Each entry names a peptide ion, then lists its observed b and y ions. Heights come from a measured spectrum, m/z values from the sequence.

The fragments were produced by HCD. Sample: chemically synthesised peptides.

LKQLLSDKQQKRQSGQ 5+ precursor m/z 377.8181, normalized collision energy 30
-----
pk 147.08 43 "y1+"
pk 242.19 46 "b2+"
pk 370.24 100 "b3+"
pk 430.56 18 "y11+++"
pk 468.25 7 "y12+++"
pk 483.33 71 "b4+"
pk 544.30 29 "y9++"
pk 575.29 12 "y5+"
pk 601.82 13 "y10++"
pk 645.33 23 "y11++"
pk 703.38 11 "y6+"
pk 831.44 8 "y7+"
pk 959.50 4 "y8+"
-----

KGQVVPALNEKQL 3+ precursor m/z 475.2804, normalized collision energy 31
-----
pk 132.10 11 "y1+"
pk 186.12 2 "b2+"
pk 256.66 12 "b5++"
pk 260.16 10 "y2+"
pk 305.19 15 "b6++"
pk 314.18 10 "b3+"
pk 316.17 2 "y5++"
pk 340.71 2 "b7++"
pk 372.72 3 "y6++"
pk 388.26 19 "y3+"
pk 413.25 83 "b4+"
pk 456.76 22 "y8++"
pk 512.32 99 "b5+"
pk 517.30 11 "y4+"
pk 609.37 1 "b6+"
pk 631.34 39 "y5+"
pk 646.87 5 "b12++"
pk 680.41 100 "b7+"
pk 744.43 12 "y6+"
pk 793.49 11 "b8+"
pk 815.46 7 "y7+"
pk 907.54 2 "b9+"
pk 912.51 17 "y8+"
pk 1036.58 2 "b10+"
pk 1164.67 2 "b11+"
-----

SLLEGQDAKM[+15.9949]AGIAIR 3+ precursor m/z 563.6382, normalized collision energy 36
-----
pk 175.12 36 "y1+"
pk 201.12 100 "b2+"
pk 288.20 9 "y2+"
pk 314.21 13 "b3+"
pk 359.24 30 "y3+"
pk 438.26 10 "y8++"
pk 472.32 11 "y4+"
pk 473.78 16 "y9++"
pk 529.35 51 "y5+"
pk 531.29 11 "y10++"
pk 595.32 1 "y11++"
pk 600.38 73 "y6+"
pk 623.83 55 "y12++"
pk 688.35 39 "y13++"
pk 744.90 34 "y14++"
pk 747.42 43 "y7+"
pk 875.51 19 "y8+"
pk 946.55 15 "y9+"
pk 1061.58 16 "y10+"
pk 1246.66 5 "y12+"
-----

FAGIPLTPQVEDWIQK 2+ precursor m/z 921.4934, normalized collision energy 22
-----
pk 147.11 1 "y1+"
pk 219.11 5 "b2+"
pk 275.17 2 "y2+"
pk 276.13 29 "b3+"
pk 388.26 1 "y3+"
pk 389.22 44 "b4+"
pk 486.27 3 "b5+"
pk 571.80 2 "y9++"
pk 574.33 3 "y4+"
pk 599.36 4 "b6+"
pk 622.32 2 "y10++"
pk 689.36 2 "y5+"
pk 700.40 13 "b7+"
pk 727.39 100 "y12++"
pk 783.93 2 "y13++"
pk 812.44 2 "y14++"
pk 818.40 2 "y6+"
pk 847.96 1 "y15++"
pk 917.47 1 "y7+"
pk 925.51 1 "b9+"
pk 1024.58 1 "b10+"
pk 1045.53 1 "y8+"
pk 1142.58 25 "y9+"
pk 1153.63 1 "b11+"
pk 1243.63 6 "y10+"
pk 1268.65 1 "b12+"
pk 1356.72 2 "y11+"
pk 1453.77 61 "y12+"
pk 1567.82 1 "b14+"
pk 1623.87 1 "y14+"
pk 1695.87 1 "b15+"
-----

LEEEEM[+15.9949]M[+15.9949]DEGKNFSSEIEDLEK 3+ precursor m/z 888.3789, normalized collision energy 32
-----
pk 147.11 27 "y1+"
pk 243.13 100 "b2+"
pk 276.16 20 "y2+"
pk 372.18 20 "b3+"
pk 389.24 25 "y3+"
pk 504.27 30 "y4+"
pk 633.31 28 "y5+"
pk 746.39 20 "y6+"
pk 870.40 13 "y15++"
pk 875.44 13 "y7+"
pk 962.47 36 "y8+"
pk 1049.50 39 "y9+"
pk 1081.96 10 "y18++"
pk 1196.57 18 "y10+"
pk 1211.00 15 "y20++"
pk 1310.61 19 "y11+"
-----

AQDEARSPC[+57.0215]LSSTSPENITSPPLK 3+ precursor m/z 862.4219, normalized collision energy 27
-----
pk 147.11 14 "y1+"
pk 200.10 16 "b2+"
pk 454.30 80 "y4+"
pk 508.22 9 "b9++"
pk 541.33 13 "y5+"
pk 548.31 49 "y10++"
pk 564.76 24 "b10++"
pk 591.82 14 "y11++"
pk 608.27 35 "b11++"
pk 642.38 35 "y6+"
pk 671.31 7 "b6+"
pk 729.38 7 "y14++"
pk 755.47 14 "y7+"
pk 758.34 15 "b7+"
pk 869.51 20 "y8+"
pk 972.44 8 "b18++"
pk 998.55 11 "y9+"
pk 1015.43 11 "b9+"
pk 1095.60 100 "y10+"
pk 1128.51 17 "b10+"
pk 1182.64 42 "y11+"
pk 1193.58 25 "y22++"
pk 1215.54 14 "b11+"
pk 1283.68 19 "y12+"
pk 1302.57 10 "b12+"
pk 1370.72 10 "y13+"
pk 1403.62 7 "b13+"
pk 1457.75 9 "y14+"
pk 1490.65 25 "b14+"
-----